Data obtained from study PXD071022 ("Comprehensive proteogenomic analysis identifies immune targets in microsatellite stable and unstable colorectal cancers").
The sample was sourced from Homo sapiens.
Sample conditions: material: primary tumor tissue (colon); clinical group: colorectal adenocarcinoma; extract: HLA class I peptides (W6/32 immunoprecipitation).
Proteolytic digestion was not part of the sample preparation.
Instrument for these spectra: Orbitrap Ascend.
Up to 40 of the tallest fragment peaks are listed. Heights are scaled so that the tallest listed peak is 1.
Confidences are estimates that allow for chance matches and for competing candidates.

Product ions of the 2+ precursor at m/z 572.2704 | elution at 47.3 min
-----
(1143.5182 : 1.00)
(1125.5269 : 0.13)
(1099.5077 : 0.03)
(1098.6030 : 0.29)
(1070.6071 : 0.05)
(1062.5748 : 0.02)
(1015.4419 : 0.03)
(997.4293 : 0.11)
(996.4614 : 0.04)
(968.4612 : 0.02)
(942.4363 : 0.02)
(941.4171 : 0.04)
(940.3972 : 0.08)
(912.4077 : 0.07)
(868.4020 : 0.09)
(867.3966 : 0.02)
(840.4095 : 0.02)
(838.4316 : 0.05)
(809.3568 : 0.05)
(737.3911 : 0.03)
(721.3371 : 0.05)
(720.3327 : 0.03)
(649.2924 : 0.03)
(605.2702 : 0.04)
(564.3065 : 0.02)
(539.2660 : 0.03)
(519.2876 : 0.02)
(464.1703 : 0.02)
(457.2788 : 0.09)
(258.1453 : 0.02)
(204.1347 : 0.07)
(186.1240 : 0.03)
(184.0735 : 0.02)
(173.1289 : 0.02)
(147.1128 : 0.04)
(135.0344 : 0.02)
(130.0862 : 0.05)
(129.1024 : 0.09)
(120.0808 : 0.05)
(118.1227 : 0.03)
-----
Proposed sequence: TTMRDFGMGK
Probability: 99%
Competing matches: none in contention
Modifications: none
Monoisotopic mass: 1142.5212 Da
Explained intensity: 25%
Taxon: Homo sapiens
Order not shown by the fragments: M3-D5, F6-G7
Peak assignments: 120.0808 F immonium | 129.1024 y1-H2O | 130.0862 y1-NH3 | 147.1128 y1 | 186.1240 y2-H2O | 204.1347 y2 | 539.2660 y5 | 605.2702 b5 | 809.3568 b7 | 912.4077 a8 | 940.3972 b8 | 941.4171 y8 | 997.4293 b9